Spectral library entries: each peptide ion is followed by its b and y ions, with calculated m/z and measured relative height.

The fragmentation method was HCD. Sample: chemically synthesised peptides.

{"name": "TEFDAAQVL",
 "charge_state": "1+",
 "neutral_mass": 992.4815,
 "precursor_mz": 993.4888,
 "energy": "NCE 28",
 "Mz": [132.102, 231.098, 231.170, 359.229, 378.166, 430.266, 493.193, 501.303, 564.230, 635.267, 763.326, 862.394],
 "RelativeIntensity": [15.8, 44.2, 7.3, 20.9, 19.1, 6.4, 50.9, 2.2, 70.1, 100.0, 91.2, 78.6],
 "ann": ["y1", "b2", "y2", "y3", "b3", "y4", "b4", "y5", "b5", "b6", "b7", "b8"]}

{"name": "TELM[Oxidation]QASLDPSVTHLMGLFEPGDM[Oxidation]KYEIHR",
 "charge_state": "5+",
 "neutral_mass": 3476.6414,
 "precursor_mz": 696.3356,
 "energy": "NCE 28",
 "Mz": [175.119, 231.098, 344.182, 421.205, 425.262, 491.217, 496.753, 554.305, 582.777, 631.303, 690.313, 695.825, 717.368, 730.687, 763.710, 769.359, 777.345, 792.721, 820.403, 825.072, 854.412, 863.414, 901.109, 914.434, 919.932, 930.119, 970.976, 992.498, 1005.456, 1045.003, 1045.496, 1095.527, 1145.061, 1261.599],
 "RelativeIntensity": [5.3, 12.4, 5.3, 11.4, 3.3, 11.9, 10.5, 3.0, 3.3, 76.4, 16.1, 7.4, 6.2, 3.6, 6.3, 9.0, 14.1, 13.3, 3.9, 100.0, 9.2, 29.4, 7.2, 3.8, 8.0, 8.7, 3.1, 8.3, 3.7, 5.7, 5.3, 3.7, 3.0, 5.8],
 "ann": ["y1", "b2", "b3", "y10 3+", "y3", "b4", "y7 2+", "y4", "y9 2+", "y10 2+", "b6", "y11 2+", "y5", "y18 3+", "y19 3+", "y12 2+", "b7", "y20 3+", "b15 2+", "y21 3+", "y14 2+", "y22 3+", "y23 3+", "b17 2+", "y15 2+", "y24 3+", "b18 2+", "y7", "b9", "y17 2+", "y27 3+", "y18 2+", "y19 2+", "y10"]}

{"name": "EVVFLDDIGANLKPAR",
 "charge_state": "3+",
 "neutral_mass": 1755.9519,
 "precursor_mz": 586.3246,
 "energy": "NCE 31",
 "Mz": [175.119, 229.118, 328.187, 343.209, 385.238, 413.748, 470.290, 471.304, 475.255, 527.804, 584.388, 585.317, 641.859, 698.431, 715.394, 764.928, 769.468, 826.489, 939.573, 1054.600, 1169.627],
 "RelativeIntensity": [13.8, 50.5, 12.2, 35.1, 3.3, 15.3, 26.1, 32.8, 7.8, 18.6, 4.6, 89.9, 100.0, 8.8, 91.5, 30.1, 5.1, 41.1, 5.5, 4.4, 9.8],
 "ann": ["y1", "b2", "b3", "y3", "y7 2+", "y8 2+", "y9 2+", "y4", "b4", "y10 2+", "y5", "y11 2+", "y12 2+", "y6", "y13 2+", "y14 2+", "y7", "y8", "y9", "y10", "y11"]}

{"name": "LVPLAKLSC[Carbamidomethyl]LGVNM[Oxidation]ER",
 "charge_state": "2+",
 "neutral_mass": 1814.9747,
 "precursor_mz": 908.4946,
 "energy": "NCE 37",
 "Mz": [175.119, 213.160, 310.213, 565.240, 661.831, 697.350, 721.330, 802.418, 834.414, 994.444, 1081.476, 1194.561, 1322.656, 1393.693],
 "RelativeIntensity": [43.5, 29.1, 9.7, 9.4, 13.1, 12.3, 45.2, 45.5, 13.6, 29.6, 100.0, 64.6, 27.5, 19.6],
 "ann": ["y1", "b2", "b3", "y4", "y11 2+", "y12 2+", "y6", "y14 2+", "y7", "y8", "y9", "y10", "y11", "y12"]}

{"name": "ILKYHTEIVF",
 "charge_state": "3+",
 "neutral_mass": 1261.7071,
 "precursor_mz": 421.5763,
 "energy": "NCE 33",
 "Mz": [166.086, 227.175, 265.155, 328.200, 378.724, 443.245, 499.787, 518.334, 655.393, 745.388, 756.440, 885.483, 998.567],
 "RelativeIntensity": [100.0, 14.2, 2.3, 1.5, 5.4, 31.9, 2.5, 1.8, 4.3, 4.1, 2.6, 18.6, 3.3],
 "ann": ["y1", "b2", "y2", "b5 2+", "b6 2+", "b7 2+", "b8 2+", "b4", "b5", "y6", "b6", "b7", "b8"]}

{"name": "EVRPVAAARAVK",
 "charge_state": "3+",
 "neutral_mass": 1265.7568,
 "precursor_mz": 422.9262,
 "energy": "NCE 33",
 "Mz": [147.113, 193.113, 229.118, 237.163, 241.640, 246.181, 272.682, 291.174, 308.200, 317.218, 326.692, 343.719, 362.211, 385.219, 393.253, 441.780, 473.319, 475.780, 511.299, 519.830, 544.357, 560.833, 569.364, 581.341, 615.394, 652.378, 686.431, 723.415, 785.499, 794.452, 882.552],
 "RelativeIntensity": [71.7, 4.0, 3.3, 0.7, 4.7, 6.7, 4.8, 2.9, 25.3, 5.4, 4.1, 22.4, 1.8, 61.1, 2.8, 25.5, 10.6, 74.0, 89.1, 47.4, 65.0, 100.0, 52.1, 54.7, 94.5, 36.9, 61.4, 6.8, 6.7, 2.9, 5.4],
 "ann": ["y1", "b3 2+", "b2", "y4 2+", "b4 2+", "y2", "y5 2+", "b5 2+", "y6 2+", "y3", "b6 2+", "y7 2+", "b7 2+", "b3", "y8 2+", "y9 2+", "y4", "b9 2+", "b10 2+", "y10 2+", "y5", "b11 2+", "y11 2+", "b5", "y6", "b6", "y7", "b7", "y8", "b8", "y9"]}

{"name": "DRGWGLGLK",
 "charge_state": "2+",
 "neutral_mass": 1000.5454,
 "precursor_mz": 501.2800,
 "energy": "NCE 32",
 "Mz": [147.113, 260.197, 272.135, 286.632, 317.218, 343.174, 371.685, 428.227, 430.302, 443.767, 487.324, 515.236, 572.258, 673.403, 685.342, 730.425, 742.363, 855.447],
 "RelativeIntensity": [100.0, 20.6, 7.7, 0.7, 27.7, 2.9, 7.1, 0.9, 4.4, 88.8, 8.9, 4.8, 17.4, 1.6, 17.8, 10.8, 86.9, 39.2],
 "ann": ["y1", "y2", "b2", "b5 2+", "y3", "b6 2+", "b7 2+", "b8 2+", "y4", "y8 2+", "y5", "b4", "b5", "y6", "b6", "y7", "b7", "b8"]}

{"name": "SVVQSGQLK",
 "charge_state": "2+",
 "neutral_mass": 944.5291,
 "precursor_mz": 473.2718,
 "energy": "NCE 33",
 "Mz": [147.113, 187.108, 260.197, 286.176, 330.687, 380.222, 388.255, 414.235, 445.277, 532.309, 660.367, 759.436, 858.504],
 "RelativeIntensity": [11.9, 92.5, 17.8, 8.9, 4.1, 4.6, 4.4, 1.0, 21.8, 100.0, 55.9, 91.7, 0.7],
 "ann": ["y1", "b2", "y2", "b3", "y6 2+", "y7 2+", "y3", "b4", "y4", "y5", "y6", "y7", "y8"]}

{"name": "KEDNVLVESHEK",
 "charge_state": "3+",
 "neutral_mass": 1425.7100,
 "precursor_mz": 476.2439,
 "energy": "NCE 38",
 "Mz": [147.113, 207.111, 250.627, 258.145, 276.155, 293.645, 315.148, 364.682, 373.172, 413.214, 421.224, 487.215, 500.246, 586.283, 629.289, 699.367, 728.357, 798.436, 841.441],
 "RelativeIntensity": [5.8, 1.9, 2.1, 26.6, 16.3, 0.5, 0.5, 4.0, 12.6, 38.0, 0.7, 44.7, 55.4, 100.0, 60.0, 20.0, 77.3, 2.0, 15.1],
 "ann": ["y1", "y3 2+", "y4 2+", "b2", "y2", "b5 2+", "y5 2+", "y6 2+", "b3", "y3", "y7 2+", "b4", "y4", "b5", "y5", "b6", "y6", "b7", "y7"]}

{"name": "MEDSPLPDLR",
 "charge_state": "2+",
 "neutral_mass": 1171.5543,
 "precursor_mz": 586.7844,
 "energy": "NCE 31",
 "Mz": [175.119, 261.090, 288.203, 355.713, 376.117, 399.229, 403.230, 463.149, 500.283, 560.202, 613.367, 673.286, 710.420, 797.452, 885.366, 912.479, 1041.521],
 "RelativeIntensity": [7.3, 46.8, 66.4, 6.8, 22.7, 2.3, 1.6, 9.9, 44.0, 3.0, 8.8, 2.2, 100.0, 47.8, 0.5, 75.8, 18.7],
 "ann": ["y1", "b2", "y2", "y6 2+", "b3", "y7 2+", "y3", "b4", "y4", "b5", "y5", "b6", "y6", "y7", "b8", "y8", "y9"]}

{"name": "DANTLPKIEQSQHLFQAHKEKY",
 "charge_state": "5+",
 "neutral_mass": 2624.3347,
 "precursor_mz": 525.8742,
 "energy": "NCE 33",
 "Mz": [182.081, 187.071, 284.160, 301.114, 310.176, 352.690, 388.208, 402.162, 427.243, 434.231, 439.219, 452.238, 476.918, 505.928, 525.772, 548.615, 567.314, 582.314, 591.629, 629.323, 650.844, 672.022, 704.373, 742.067, 758.389, 775.410, 822.418, 837.443, 886.939, 903.468, 943.481, 1007.529, 1050.537],
 "RelativeIntensity": [100.0, 33.2, 9.6, 3.7, 26.9, 5.6, 2.6, 4.5, 3.9, 5.9, 4.8, 10.0, 1.9, 6.4, 76.5, 4.0, 19.5, 23.6, 2.6, 13.0, 17.9, 10.2, 59.2, 8.5, 8.9, 5.3, 5.7, 4.0, 8.1, 3.2, 13.1, 2.4, 7.6],
 "ann": ["y1", "b2", "y4 2+", "b3", "y2", "y5 2+", "y6 2+", "b4", "b8 2+", "y10 3+", "y3", "y7 2+", "y11 3+", "y12 3+", "y8 2+", "y13 3+", "y4", "y9 2+", "y14 3+", "y15 3+", "y10 2+", "y16 3+", "y5", "y18 3+", "y12 2+", "y6", "y13 2+", "y21 3+", "y14 2+", "y7", "y15 2+", "y16 2+", "y8"]}

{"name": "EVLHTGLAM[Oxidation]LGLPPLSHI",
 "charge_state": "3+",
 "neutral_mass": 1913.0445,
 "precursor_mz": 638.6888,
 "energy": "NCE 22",
 "Mz": [132.102, 229.118, 269.161, 332.195, 356.193, 388.737, 411.229, 417.248, 473.790, 479.261, 484.747, 541.289, 547.307, 566.330, 569.800, 582.826, 626.342, 639.368, 663.382, 674.868, 750.414, 776.466, 821.452, 833.488, 843.474, 946.572, 968.487, 1081.571, 1093.607, 1138.593, 1251.677],
 "RelativeIntensity": [0.3, 0.4, 0.6, 30.9, 1.2, 1.4, 0.5, 1.5, 0.9, 0.4, 10.6, 5.2, 8.2, 5.4, 27.7, 2.6, 13.6, 54.6, 100.0, 0.8, 1.9, 7.8, 3.5, 21.2, 0.5, 8.1, 6.6, 1.5, 0.6, 10.3, 8.7],
 "ann": ["y1", "b2", "y2", "y6 2+", "y3", "y7 2+", "b8 2+", "y8 2+", "y9 2+", "b4", "b9 2+", "b10 2+", "y10 2+", "y5", "b11 2+", "y11 2+", "b12 2+", "y12 2+", "y6", "b13 2+", "b7", "y7", "b8", "y8", "y16 2+", "y9", "b9", "b10", "y10", "b11", "b12"]}